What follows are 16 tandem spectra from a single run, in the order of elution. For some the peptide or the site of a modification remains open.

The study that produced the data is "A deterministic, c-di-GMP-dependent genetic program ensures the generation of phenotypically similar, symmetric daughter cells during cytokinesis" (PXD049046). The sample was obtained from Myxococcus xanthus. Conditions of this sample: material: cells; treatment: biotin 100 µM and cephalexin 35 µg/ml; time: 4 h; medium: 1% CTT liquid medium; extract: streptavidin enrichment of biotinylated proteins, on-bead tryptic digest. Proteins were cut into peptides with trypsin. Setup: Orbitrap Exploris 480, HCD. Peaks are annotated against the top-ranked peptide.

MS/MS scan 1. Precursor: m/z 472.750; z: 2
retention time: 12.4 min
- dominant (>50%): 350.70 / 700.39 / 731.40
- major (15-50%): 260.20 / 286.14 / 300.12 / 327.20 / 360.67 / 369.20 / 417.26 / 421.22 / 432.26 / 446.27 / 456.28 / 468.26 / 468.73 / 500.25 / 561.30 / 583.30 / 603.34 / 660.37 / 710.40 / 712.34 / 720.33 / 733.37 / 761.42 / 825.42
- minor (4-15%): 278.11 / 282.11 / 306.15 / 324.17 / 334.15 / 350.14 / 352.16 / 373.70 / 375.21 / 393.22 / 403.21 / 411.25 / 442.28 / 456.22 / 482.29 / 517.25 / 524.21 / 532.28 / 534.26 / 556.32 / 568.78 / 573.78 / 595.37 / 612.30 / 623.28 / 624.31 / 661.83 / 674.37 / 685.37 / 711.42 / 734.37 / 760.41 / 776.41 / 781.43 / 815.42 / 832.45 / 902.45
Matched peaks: y3 +VHR 411.25; y5 +LA 595.37; y6 +D 710.40; y7 +A 781.43; b3 +YAD 350.14; b5 +LA 534.26
Best hit: YADLAVHR (probable, 90%)
Further peaks fit a co-eluting peptide: STYNQLEDVHGR, charge 3, m/z 473.56; its peaks: y3 369.20; y5 583.30; y6 712.34; y7 825.42

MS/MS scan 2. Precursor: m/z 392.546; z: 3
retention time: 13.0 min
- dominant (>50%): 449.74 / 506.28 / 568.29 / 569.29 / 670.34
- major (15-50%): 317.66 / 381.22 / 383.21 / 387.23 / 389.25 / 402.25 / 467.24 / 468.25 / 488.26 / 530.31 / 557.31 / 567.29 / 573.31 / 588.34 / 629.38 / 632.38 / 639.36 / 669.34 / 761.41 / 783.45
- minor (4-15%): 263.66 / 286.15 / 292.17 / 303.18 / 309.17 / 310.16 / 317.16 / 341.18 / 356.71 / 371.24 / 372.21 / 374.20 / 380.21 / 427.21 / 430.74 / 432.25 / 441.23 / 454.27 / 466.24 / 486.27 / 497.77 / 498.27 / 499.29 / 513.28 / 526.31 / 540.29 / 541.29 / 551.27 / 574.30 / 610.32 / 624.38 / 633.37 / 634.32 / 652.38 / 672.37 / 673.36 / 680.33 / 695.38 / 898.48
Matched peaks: y3 +KER 432.25; y5 +SL 632.38; y6 +E 761.41; y7++ +V 430.74; y8++ +D 488.26; y2-H2O 286.15; y6-H2O++ 372.21
Best hit: TVDVESLKER (probable, 90%)

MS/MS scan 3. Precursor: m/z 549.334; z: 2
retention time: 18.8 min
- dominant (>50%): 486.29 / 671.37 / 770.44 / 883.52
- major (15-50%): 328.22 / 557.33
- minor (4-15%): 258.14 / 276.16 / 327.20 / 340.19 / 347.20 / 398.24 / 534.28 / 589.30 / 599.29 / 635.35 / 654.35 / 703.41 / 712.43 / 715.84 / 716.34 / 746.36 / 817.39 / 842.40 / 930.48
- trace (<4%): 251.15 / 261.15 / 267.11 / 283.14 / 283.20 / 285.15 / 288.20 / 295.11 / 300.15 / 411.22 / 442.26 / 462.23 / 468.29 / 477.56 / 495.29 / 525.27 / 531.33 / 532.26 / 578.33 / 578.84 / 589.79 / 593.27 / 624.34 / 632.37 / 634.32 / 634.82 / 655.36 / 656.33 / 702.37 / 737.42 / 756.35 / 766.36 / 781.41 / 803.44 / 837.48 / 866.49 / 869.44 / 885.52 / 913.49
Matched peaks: y2 +EK 276.16; y4 +PI 486.29; y5 +A 557.33; y6 +N 671.37; y7 +V 770.44; y8 +I 883.52; b3 +TII 328.22; y2-H2O 258.14; y6-NH3 654.35; y8-NH3 866.49; internal NAP 283.14; internal VNA 285.15; internal IVN 327.20; internal PIE 340.19; internal IVNA 398.24; internal APIE 411.22
Best hit: TIIVNAPIEK (secure, 99%)
Further peaks fit a co-eluting peptide: LTYAEHLAFHDTAR, charge 3, m/z 548.94; its peaks: y3 347.20; y4 462.23; y5 599.29; y6 746.36; y7 817.39; y8 930.48

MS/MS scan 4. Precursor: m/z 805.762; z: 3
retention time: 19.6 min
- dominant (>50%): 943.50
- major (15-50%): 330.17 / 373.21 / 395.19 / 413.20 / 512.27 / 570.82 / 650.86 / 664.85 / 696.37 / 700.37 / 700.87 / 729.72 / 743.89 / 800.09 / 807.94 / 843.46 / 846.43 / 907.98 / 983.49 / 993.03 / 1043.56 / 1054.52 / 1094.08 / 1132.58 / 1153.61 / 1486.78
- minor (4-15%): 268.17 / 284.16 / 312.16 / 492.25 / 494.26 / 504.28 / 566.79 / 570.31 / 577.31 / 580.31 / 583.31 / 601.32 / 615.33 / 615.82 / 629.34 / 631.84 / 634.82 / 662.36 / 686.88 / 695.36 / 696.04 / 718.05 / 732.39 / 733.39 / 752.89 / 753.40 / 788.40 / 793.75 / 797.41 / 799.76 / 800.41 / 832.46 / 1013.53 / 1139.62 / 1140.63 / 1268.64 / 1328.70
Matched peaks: y4 504.28; y6 +VE 732.39; y7 +N 846.43; y8 +H 983.49; y8++ 492.25; y9 +A 1054.52; y10 +V 1153.61; y10++ 577.31; y12++ +HV 695.36; y13 +P 1486.78; y13++ 743.89; y14++ +K 807.94; y15++ +A 843.46; y16++ +E 907.98; y17++ +A 943.50; y18++ +V 993.03; y19++ +T 1043.56; y19+++ 696.04; y20++ +T 1094.08; y20+++ 729.72; b3 +DLT 330.17; b6 +TVA 601.32; b12++ 631.84; b3-H2O 312.16; b4-H2O 413.20; b5-H2O 512.27; b6-H2O 583.31; parent-H2O+++ 799.76; parent-NH3+++ 800.09; internal TTVA 373.21; y19+++ 13C 696.37
Best hit: DLTTVAEAKPHVVAHNVETVER (secure, 99%)

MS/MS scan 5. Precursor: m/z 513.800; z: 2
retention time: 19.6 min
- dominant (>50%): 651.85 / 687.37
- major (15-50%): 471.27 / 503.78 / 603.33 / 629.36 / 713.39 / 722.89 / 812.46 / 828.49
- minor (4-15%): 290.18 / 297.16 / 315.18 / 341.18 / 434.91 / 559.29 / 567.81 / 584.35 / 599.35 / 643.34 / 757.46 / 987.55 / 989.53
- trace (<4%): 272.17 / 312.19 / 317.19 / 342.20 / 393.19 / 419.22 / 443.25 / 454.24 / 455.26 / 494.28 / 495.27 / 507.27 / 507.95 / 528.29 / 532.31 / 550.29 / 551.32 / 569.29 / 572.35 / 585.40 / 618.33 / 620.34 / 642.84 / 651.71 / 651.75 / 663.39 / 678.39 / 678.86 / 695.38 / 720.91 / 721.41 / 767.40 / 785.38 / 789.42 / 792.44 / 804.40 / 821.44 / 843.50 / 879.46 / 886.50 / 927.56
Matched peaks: y4 471.27; y5 +L 584.35; y6 +E 713.39; y7 +V 812.46; b4 443.25; y4-NH3 454.24; y6-H2O 695.38
Best hit: TLVELPQAR (secure, 99%)

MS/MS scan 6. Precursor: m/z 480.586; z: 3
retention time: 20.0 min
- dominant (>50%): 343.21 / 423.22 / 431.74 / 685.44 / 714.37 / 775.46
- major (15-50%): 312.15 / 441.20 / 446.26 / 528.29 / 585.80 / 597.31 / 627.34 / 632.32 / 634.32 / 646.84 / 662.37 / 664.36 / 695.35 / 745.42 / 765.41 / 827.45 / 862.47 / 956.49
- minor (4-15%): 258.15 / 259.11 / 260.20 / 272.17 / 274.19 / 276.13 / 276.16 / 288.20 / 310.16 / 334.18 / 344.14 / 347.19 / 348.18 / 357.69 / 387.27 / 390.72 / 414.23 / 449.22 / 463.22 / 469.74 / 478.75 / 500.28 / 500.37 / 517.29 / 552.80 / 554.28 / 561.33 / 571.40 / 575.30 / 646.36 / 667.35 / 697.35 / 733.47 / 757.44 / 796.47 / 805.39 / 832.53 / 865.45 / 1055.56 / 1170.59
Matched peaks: y2 +EK 276.16; y4 +GI 446.26; y5 +E 575.30; y6 +G 632.32; y7 +L 745.42; y10++ +RYE 597.31; y11++ +V 646.84; b5 695.35; b5++ 348.18; b7 +LG 865.45; y2-H2O 258.15; a5 667.35
Best hit: FVRYELGEGIEK (probable, 90%)
Further peaks fit a co-eluting peptide: ATPDVEISFHPAR, charge 3, m/z 480.58; its peaks: y3 343.21; y5 627.34; y6 714.37; y7 827.45; y8 956.49; y9 1055.56; y10 1170.59

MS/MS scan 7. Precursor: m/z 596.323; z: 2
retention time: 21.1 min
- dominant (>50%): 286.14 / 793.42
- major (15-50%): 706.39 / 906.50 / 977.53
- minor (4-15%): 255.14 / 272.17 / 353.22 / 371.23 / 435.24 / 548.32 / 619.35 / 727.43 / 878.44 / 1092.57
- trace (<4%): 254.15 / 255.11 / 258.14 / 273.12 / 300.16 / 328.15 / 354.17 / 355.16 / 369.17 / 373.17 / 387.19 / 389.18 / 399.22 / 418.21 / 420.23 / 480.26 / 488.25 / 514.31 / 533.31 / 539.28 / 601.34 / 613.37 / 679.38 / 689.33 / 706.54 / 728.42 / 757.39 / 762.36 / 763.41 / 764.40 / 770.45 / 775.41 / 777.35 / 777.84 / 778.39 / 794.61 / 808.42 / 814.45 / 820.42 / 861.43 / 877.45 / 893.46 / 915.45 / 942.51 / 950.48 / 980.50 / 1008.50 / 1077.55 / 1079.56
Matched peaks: y2 +PR 272.17; y3 +Y 435.24; y4 +L 548.32; y5 +A 619.35; y6 +S 706.39; y7 +S 793.42; y8 +L 906.50; y9 +A 977.53; y10 +D 1092.57; b3 +VDA 286.14; b4 +L 399.22; y2-NH3 255.14; y3-NH3 418.21; y7-H2O 775.41; a3 258.14; a4 371.23; internal DAL 300.16; internal DALS 387.19
Best hit: VDALSSALYPR (uncertain, 50%); VDAISSALYPR (uncertain, 50%)
These differ only by I and L, which have the same mass.

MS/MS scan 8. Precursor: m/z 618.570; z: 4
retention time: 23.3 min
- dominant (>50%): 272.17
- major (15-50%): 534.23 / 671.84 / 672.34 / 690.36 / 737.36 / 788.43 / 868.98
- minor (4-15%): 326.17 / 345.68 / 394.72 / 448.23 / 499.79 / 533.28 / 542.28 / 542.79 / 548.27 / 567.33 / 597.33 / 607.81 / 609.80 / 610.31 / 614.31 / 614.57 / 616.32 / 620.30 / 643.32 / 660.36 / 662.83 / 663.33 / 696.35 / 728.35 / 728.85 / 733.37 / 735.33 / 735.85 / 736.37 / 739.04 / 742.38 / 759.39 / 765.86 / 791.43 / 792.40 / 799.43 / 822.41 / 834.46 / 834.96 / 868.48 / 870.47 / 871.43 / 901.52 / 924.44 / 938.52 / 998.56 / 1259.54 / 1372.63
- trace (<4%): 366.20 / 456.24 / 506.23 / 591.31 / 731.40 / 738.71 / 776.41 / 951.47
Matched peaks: y5 660.36; y6 +A 731.40; y6++ 366.20; y7 +G 788.43; y7++ 394.72; y8 +I 901.52; y9 +P 998.56; y9++ 499.79; y19+++ 738.71; b6 759.39; b9++ +PVQ 542.28; b10++ +M 607.81; b11++ +Q 671.84; b11+++ 448.23; b12++ +M 737.36; b9-H2O++ 533.28; b11-H2O++ 662.83; b11-NH3++ 663.33; b12-H2O++ 728.35; b12-NH3++ 728.85; parent-NH3++++ 614.31; parent-NH3++++ 13C 614.57; b11++ 13C 672.34; y19+++ 13C 739.04
Best hit: EKLNHHPVQMQMPIGAEDRLK (secure, 99%)

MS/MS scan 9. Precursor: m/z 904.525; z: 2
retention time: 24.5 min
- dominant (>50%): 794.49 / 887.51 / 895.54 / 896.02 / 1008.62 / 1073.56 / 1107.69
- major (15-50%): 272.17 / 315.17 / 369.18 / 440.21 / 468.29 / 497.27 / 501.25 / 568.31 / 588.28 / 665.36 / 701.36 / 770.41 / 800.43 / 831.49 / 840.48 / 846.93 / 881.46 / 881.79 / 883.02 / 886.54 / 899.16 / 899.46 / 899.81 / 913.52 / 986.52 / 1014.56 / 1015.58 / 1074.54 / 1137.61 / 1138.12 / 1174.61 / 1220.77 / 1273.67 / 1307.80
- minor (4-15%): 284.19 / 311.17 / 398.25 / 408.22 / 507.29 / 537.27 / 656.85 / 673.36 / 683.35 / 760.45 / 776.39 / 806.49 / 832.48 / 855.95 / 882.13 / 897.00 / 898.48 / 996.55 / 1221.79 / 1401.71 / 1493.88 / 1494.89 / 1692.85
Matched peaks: y2 +PR 272.17; y4 +PV 468.29; y7 +PTK 794.49; y8 +T 895.54; y9 +L 1008.62; y10 +V 1107.69; y11 +I 1220.77; y12 +S 1307.80; y13 +W 1493.88; y15++ +GE 840.48; b3 +KGE 315.17; b4 +W 501.25; b5 +S 588.28; b6 +I 701.36; b7 +V 800.43; b8 +L 913.52; b9 +T 1014.56; b6-H2O 683.35; b9-H2O 996.55; a6 673.36; y13 13C 1494.89
Best hit: KGEWSIVLTPTKPVPR (secure, 99%)

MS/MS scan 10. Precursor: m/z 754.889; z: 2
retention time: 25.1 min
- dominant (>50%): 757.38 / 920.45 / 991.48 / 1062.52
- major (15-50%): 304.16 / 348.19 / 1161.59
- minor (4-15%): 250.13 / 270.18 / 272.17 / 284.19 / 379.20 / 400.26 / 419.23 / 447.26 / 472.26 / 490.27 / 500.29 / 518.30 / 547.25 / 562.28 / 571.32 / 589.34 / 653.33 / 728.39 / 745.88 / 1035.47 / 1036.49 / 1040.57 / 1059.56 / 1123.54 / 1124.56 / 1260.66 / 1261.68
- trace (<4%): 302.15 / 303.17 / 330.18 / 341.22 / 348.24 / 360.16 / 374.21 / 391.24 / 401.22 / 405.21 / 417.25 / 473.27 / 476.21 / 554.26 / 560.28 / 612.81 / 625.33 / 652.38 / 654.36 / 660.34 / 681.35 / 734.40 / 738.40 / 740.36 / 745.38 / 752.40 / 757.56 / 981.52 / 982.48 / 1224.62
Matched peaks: y2 +ER 304.16; y4 +GD 476.21; y5 +A 547.25; y6 +I 660.34; y7 +P 757.38; y7++ 379.20; y8 +Y 920.45; y9 +A 991.48; y10 +A 1062.52; y11 +V 1161.59; y12 +V 1260.66; b3 +TFV 348.19; b4 +V 447.26; b5 +A 518.30; b6 +A 589.34; b7 +Y 752.40; y7-NH3 740.36; b3-H2O 330.18; b5-H2O 500.29; b6-H2O 571.32; b7-H2O 734.40; parent-H2O++ 745.88; internal VVA 270.18; internal VAAY 405.21; internal FVVA 417.25
Best hit: TFVVAAYPIAGDER (secure, 99%)

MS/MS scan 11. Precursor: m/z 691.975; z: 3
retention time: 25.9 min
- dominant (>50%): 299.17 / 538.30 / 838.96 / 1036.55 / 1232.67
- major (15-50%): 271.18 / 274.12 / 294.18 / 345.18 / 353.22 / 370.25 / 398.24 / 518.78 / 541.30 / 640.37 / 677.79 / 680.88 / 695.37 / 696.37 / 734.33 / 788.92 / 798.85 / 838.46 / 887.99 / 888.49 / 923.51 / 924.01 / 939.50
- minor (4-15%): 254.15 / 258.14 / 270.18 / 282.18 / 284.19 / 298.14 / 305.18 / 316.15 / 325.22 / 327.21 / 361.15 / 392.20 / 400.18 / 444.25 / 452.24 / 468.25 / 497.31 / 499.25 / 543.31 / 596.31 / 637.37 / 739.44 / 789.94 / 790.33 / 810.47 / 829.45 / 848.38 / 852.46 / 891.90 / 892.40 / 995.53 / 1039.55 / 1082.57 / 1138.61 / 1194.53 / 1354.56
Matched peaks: y3 +TGK 305.18; y6 +PFF 696.37; y10 1194.53; y11 +C[Carbamidomethyl] 1354.56; y11++ 677.79; y12++ +I 734.33; y13++ +E 798.85; y14++ +V 848.38; y15++ +S 891.90; y13-NH3++ 790.33; b3-H2O 274.12; b4-H2O 361.15; y15++ 13C 892.40
Best hit: GSFSVEIC[Carbamidomethyl]SNC[Carbamidomethyl]HPFFTGK (probable, 90%)
Further peaks fit a co-eluting peptide: GAVAVVSEKPVPSSQVPFFK, charge 3, m/z 691.72; its peaks: y2 294.18; b4 299.17; b5 398.24; b6 497.31; y4 538.30; y5 637.37; y7 852.46; y8 939.50; y9 1036.55; y11 1232.67

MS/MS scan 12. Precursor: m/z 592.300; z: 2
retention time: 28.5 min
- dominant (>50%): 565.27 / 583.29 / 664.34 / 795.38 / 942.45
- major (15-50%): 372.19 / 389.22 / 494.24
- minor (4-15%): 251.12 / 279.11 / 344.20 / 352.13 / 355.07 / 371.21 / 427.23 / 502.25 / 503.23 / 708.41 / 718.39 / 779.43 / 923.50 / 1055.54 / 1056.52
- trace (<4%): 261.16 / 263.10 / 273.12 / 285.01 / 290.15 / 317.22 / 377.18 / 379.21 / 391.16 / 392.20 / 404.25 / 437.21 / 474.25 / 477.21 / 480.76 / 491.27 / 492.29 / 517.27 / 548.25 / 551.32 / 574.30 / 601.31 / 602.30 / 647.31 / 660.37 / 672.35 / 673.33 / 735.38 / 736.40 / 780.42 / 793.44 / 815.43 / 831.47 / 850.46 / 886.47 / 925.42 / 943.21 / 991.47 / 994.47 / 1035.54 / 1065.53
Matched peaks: y2 +DR 290.15; y3 +F 437.21; y4 +G 494.24; y5 +A 565.27; y6 +V 664.34; y7 +M 795.38; y8 +F 942.45; y9 +L 1055.54; b3 +QLF 389.22; y2-NH3 273.12; y4-NH3 477.21; y5-NH3 548.25; y6-NH3 647.31; y8-NH3 925.42; b3-H2O 371.21; b3-NH3 372.19; b4-H2O 502.25; b4-NH3 503.23; b5-H2O 601.31; b5-NH3 602.30; b6-H2O 672.35; b6-NH3 673.33; b9-H2O 991.47; parent-H2O++ 583.29; internal LF 261.16; internal FD 263.10; internal AGFD 391.16; internal LFM 392.20; internal LFMV 491.27
Best hit: QLFMVAGFDR (secure, 99%)

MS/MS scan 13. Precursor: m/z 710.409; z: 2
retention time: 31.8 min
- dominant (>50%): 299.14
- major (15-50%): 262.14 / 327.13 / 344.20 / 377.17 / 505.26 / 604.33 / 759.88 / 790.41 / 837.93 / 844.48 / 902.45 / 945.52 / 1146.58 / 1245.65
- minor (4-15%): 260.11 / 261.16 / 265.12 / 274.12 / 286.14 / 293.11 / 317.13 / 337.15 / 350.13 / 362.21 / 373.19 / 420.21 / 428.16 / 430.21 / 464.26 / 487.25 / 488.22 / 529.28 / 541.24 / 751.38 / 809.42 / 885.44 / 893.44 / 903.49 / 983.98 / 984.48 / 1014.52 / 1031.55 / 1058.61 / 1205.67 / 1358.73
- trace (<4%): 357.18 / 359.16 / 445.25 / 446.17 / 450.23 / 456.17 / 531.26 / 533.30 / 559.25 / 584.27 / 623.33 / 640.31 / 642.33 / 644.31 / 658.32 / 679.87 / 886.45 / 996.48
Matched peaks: y2 +DK 262.14; y4 +TG 420.21; y5 +I 533.30; y8 +PTL 844.48; y9 +T 945.52; y10 +L 1058.61; y11 +F 1205.67; b3 +LTF 362.21; y9-H2O++ 464.26; b3-H2O 344.20
Best hit: LTFLTPTLITGDK (secure, 99%)
Further peaks fit a co-eluting peptide: YYEGVC[Carbamidomethyl]LVDQLWVKDDK, charge 3, m/z 710.68; its peaks: b2 327.13; y3 377.17; b3 456.17; y4 505.26; y5 604.33; y6 790.41; y7 903.49; y8 1031.55; y9 1146.58; y10 1245.65; y11 1358.73

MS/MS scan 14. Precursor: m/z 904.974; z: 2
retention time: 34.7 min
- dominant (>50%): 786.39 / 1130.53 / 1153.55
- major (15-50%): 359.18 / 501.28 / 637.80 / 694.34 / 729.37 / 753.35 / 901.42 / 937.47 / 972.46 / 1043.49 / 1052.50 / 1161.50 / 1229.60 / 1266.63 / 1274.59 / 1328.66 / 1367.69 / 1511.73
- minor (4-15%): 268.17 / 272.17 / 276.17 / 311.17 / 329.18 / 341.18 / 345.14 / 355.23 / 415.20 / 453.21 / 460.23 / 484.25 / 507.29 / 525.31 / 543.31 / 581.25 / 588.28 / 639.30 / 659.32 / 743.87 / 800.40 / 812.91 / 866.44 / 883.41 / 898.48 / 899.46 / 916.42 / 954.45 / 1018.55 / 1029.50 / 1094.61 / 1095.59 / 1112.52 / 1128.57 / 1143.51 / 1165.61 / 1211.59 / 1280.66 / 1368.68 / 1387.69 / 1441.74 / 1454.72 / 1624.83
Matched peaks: y3 +YDR 453.21; y5 +SV 639.30; y6 +N 753.35; y7 +I 866.44; y8 +A 937.47; y9 +D 1052.50; y10 +T 1153.55; y11 +I 1266.63; y12 +T 1367.69; y13 +S 1454.72; y14 +G 1511.73; y15 +L 1624.83; y15++ 812.91; b4 355.23; b6 +ST 543.31; b6-H2O 525.31; internal ALGS 329.18
Best hit: IALGSTITDAINSVYDR (secure, 99%)

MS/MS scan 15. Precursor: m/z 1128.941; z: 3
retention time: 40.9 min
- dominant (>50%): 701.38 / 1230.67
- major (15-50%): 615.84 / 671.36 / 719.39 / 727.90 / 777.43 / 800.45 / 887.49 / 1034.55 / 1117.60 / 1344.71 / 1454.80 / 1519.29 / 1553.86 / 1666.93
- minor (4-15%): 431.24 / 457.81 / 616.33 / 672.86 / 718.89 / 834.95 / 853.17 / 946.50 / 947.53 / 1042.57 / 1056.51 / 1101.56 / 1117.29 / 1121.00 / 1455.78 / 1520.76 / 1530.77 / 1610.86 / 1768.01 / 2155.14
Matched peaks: y7 701.38; y8 +V 800.45; y9 +S 887.49; y10 +F 1034.55; y12 +PV 1230.67; y12++ 615.84; y13 +N 1344.71; y13++ 672.86; y14 +W 1530.77; b13++ 671.36; b14 +L 1454.80; b14++ 727.90; b15 +V 1553.86; b15++ 777.43; b16 +I 1666.93; b17 +T 1768.01; b20 +SWN 2155.14; b14-H2O++ 718.89; b14-NH3++ 719.39; b21-H2O++ 1117.60; b31-H2O++ 1610.86
Best hit: ALVEDITAGRVDTLVITSWNPVFSVPADTGLK (probable, 90%)

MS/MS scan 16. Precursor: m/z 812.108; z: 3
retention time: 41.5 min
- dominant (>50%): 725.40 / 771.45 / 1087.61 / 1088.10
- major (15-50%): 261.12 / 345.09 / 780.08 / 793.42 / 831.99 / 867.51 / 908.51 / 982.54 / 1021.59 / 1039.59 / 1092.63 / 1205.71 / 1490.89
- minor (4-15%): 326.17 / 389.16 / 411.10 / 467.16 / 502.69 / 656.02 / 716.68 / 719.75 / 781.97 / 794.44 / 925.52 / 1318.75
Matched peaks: y6 771.45; y7 +H 908.51; y8 +L 1021.59; y9 +A 1092.63; y10 +I 1205.71; y13 +TAL 1490.89; y15++ +TA 831.99; y16++ +A 867.51; y18++ +DD 982.54; y20++ +PL 1087.61; y20+++ 725.40; b2 +PY 261.12; internal PLD 326.17
Best hit: PYPLDDATATALIALHPWVLTR (probable, 90%)